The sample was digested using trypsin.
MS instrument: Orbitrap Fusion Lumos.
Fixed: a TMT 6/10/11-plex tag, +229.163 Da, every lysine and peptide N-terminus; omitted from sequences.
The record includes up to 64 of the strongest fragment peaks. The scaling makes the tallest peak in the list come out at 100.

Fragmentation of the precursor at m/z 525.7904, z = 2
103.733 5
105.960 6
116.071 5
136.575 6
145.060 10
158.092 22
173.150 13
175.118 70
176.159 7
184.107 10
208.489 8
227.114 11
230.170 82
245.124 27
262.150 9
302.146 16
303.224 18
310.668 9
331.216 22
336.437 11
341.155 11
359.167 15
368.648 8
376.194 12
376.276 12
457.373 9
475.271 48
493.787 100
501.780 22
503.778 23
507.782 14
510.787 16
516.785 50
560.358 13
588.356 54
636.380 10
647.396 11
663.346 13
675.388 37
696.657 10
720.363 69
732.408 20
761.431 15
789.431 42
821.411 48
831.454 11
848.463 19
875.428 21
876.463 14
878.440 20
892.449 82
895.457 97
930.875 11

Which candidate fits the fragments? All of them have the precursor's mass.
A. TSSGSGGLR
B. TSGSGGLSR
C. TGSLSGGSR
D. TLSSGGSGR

C.

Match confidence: 99%
Matched peaks: internal-GS at 145.06 | y1-NH3 at 158.09 | y1 at 175.12 | cleaved tag at 230.17 | y2-NH3 at 245.12 | y2 at 262.15 | y3-NH3 at 302.15 | a1 at 303.22 | b1 at 331.22 | y4-NH3 at 359.17 | y4 at 376.19 | b3 at 475.27 | p-H2O^2 at 516.79 | a4 at 560.36 | b4 at 588.36 | a5 at 647.40 | y7 at 663.35 | b5 at 675.39 | y8 at 720.36 | b6 at 732.41 | a7 at 761.43 | b7 at 789.43 | a8 at 848.46 | b8 at 876.46